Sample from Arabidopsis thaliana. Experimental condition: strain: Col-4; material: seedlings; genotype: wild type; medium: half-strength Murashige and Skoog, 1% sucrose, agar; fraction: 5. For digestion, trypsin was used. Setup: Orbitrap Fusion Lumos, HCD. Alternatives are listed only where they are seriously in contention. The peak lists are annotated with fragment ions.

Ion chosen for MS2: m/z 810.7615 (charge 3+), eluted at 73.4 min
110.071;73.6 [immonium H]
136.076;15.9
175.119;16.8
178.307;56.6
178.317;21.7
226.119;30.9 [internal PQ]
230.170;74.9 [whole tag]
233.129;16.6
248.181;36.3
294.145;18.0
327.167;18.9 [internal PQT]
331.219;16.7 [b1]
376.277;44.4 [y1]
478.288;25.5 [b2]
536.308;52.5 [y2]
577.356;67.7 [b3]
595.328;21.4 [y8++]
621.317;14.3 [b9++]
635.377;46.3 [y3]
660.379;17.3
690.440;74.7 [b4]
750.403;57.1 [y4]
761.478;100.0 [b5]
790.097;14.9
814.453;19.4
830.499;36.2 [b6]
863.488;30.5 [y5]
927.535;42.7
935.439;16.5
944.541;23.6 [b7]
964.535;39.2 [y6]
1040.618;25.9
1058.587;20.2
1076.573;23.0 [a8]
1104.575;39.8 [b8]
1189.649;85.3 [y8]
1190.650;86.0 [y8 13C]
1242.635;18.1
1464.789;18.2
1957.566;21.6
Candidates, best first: {"[TMT6plex]-TFVIAS[Dehydrated]NC[Carbamidomethyl]HPQTIDVC[Carbamidomethyl]K[TMT6plex]": "fairly high, 90%"}
Mods: a TMT 6/10/11-plex tag on the N-terminus, dehydration on S6, carbamidomethylation on C8, carbamidomethylation on C16 and a TMT 6/10/11-plex tag on K17; Chemical formula: C101[13C]8H174N26[15N]2O30S2; Calculated mass: 2429.2601 Da; Explained intensity: 73%; Backbone bonds with an ion: 15 of 16; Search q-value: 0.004; Neutral mass: 2429.263 Da; Stretches of unproven order: P10-Q11